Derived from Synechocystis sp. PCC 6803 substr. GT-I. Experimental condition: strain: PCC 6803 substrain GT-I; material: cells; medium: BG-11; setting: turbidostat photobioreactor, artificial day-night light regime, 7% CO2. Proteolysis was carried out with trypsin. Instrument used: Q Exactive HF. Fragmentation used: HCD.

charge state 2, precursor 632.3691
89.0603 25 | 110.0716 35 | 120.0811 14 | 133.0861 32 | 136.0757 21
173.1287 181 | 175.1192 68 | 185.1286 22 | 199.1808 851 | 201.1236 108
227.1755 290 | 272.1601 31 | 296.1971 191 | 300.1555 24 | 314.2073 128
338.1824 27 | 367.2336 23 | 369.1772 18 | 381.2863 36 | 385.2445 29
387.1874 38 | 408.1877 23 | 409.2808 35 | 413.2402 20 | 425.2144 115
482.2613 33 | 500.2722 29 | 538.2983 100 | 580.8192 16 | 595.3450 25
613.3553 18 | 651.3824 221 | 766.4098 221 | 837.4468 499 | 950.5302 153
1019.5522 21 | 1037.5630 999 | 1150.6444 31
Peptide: LISIADLISYR
Match probability: 99%
PTMs: none; Chemical formula: C58H98N14O17; Calculated monoisotopic mass: 1262.7234 Da; Precursor mass error: +0.2 ppm; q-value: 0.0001; Source protein: Riboflavin biosynthesis protein RibBA (ribBA, P74104); Precursor neutral mass: 1262.724 Da; Order not shown by the fragments: none
Fragment assignments: y9+ at 1037.5630 | a2+ at 199.1808 | y7+ at 837.4468 | b2+ at 227.1755 | y5+ at 651.3824 | y6+ at 766.4098 | b3-H2O+ at 296.1971 | int. IS-CO at 173.1287 | y8+ at 950.5302 | b3+ at 314.2073 | y3+ at 425.2144 | int. IS at 201.1236 | y4+ at 538.2983 | y1+ at 175.1192 | int. SIAD at 387.1874 | b4-H2O+ at 409.2808 | y10+ at 1150.6444 | int. SIA at 272.1601 | int. ISIA at 385.2445 | y2+ at 338.1824 | b6-H2O+ at 595.3450 | int. IAD at 300.1555 | y3-NH3+ at 408.1877 | int. IA at 185.1286 | y9-H2O+ at 1019.5522 | imm. Y at 136.0757 | int. IADL at 413.2402 | b6+ at 613.3553